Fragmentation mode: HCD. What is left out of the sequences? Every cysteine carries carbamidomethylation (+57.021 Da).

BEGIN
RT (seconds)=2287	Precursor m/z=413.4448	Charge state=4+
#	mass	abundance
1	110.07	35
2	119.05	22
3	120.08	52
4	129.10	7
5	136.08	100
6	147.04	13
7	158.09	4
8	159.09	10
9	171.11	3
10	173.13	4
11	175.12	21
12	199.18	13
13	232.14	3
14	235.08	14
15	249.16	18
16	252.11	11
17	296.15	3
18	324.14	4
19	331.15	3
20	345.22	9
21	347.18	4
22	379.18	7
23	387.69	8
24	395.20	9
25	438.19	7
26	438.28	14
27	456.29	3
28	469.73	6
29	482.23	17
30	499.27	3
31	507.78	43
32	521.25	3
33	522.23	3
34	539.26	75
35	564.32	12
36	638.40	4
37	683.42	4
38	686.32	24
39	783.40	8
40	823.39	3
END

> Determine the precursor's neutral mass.
Mass (neutral) 1649.750 Da, computed as (m/z − 1.00728) × 4.

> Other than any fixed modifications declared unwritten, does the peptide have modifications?
Modifications to report: none.

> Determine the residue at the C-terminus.
Arginine (R)

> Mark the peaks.
175.12 y(1) +R, 395.20 y(3) +GY, 482.23 y(4) +S, 539.26 y(5) +G, 686.32 y(6) +F, 823.39 y(7) +H, 158.09 y(1)-NH3, 521.25 y(5)-H2O, 522.23 y(5)-NH3, 249.16 a(2), 252.11 int NH, 296.15 int HW-CO, 324.14 int HW, 438.19 int NHW, 110.07 immonium H, 120.08 immonium F, 136.08 immonium Y, 159.09 immonium W

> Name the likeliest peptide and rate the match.
#1 YLNHWNHFGSGYR, probability 0.99

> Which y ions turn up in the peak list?
y1, y3, y4, y5, y6 and y7.

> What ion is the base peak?
m/z 136.08 corresponds to immonium Y, i.e. the immonium ion of tyrosine.

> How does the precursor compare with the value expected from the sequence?
The calculated m/z is 413.4445, so the error is +0.8 ppm.

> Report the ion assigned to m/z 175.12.
What appears at m/z 175.12 is y(1), namely the last residue (R), charge 1+.